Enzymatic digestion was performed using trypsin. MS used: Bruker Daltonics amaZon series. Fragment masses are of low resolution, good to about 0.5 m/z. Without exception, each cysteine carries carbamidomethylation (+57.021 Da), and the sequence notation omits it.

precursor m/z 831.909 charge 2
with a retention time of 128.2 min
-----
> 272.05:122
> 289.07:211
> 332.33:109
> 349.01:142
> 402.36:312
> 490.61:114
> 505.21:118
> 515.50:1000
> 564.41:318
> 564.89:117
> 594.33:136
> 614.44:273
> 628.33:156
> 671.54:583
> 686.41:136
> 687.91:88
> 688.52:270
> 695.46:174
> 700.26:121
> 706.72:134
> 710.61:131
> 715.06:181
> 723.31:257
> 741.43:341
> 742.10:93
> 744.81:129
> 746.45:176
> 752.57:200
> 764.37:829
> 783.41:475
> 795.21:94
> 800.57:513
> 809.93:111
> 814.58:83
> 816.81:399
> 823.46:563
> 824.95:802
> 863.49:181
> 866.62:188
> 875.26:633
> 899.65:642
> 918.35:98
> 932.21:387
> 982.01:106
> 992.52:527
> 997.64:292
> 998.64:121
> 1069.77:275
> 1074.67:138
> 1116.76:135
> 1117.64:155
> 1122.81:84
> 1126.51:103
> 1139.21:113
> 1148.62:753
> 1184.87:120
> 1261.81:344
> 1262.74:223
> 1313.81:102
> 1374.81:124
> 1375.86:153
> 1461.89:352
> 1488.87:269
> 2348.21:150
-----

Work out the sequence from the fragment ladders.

Precursor m/z 831.909, charge 2+, neutral mass 1661.803 Da.

Here is the y series, read from the C-terminus and starting from water plus a proton (19.018):
y(n) 402.36: +383.34 = a gap that this step does not resolve
y(n) 515.50: +113.14 = L/I
y(n) 614.44: +98.94 = V
y(n) 671.54: +57.10 = G
y(n) 800.57: +129.03 = E
y(n) 899.65: +99.08 = V
y(n) 1069.77: +170.12 = a gap that may be A + V, or G + L/I (this step gives no order)
y(n) 1184.87: +115.10 = D
y(n) 1313.81: +128.94 = E
Between the last y ion and the whole peptide (MH+): 349.00 = a gap that may be W + Y (this step gives no order)

b series, N-terminal end first, starting from the mass of a proton (1.007):
b(n) 594.33: +593.32 = a gap that this step does not resolve
b(n) 764.37: +170.04 = a gap that may be A + V, or G + L/I (this step gives no order)
b(n) 863.49: +99.12 = V
b(n) 992.52: +129.03 = E
b(n) 1148.62: +156.10 = a gap that may be R, or G + V (this step gives no order)
b(n) 1261.81: +113.19 = L/I
b(n) 1374.81: +113.00 = L/I
b(n) 1488.87: +114.06 = N
Step from the last b ion to MH+ less water: 155.93 = R

Reading, N- to C-terminus: <349.00>ED<170.04>VEGVLLNR (unresolved stretches are given as masses). L = Leu or Ile.

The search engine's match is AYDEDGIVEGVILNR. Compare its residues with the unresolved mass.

AYD accounts for the 349.00 gap (calc. 349.127).
GI accounts for the 170.04 gap (calc. 170.106).
Whole peptide: calculated 1661.826 Da, measured 1661.803.

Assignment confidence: 99%
Annotated peaks:
  515.50 y4
  764.37 b7
  1148.62 b11
  899.65 y8
  671.54 y6
  992.52 b9
  800.57 y7
  1261.81 b12
  402.36 y3
  1069.77 y10
  614.44 y5
  1488.87 b14
  1262.74 b12 13C
  863.49 b8
  715.06 y13++
  746.45 b7-H2O
  594.33 b5
  1374.81 b13
  1184.87 y11
  332.33 b3-H2O
  1313.81 y12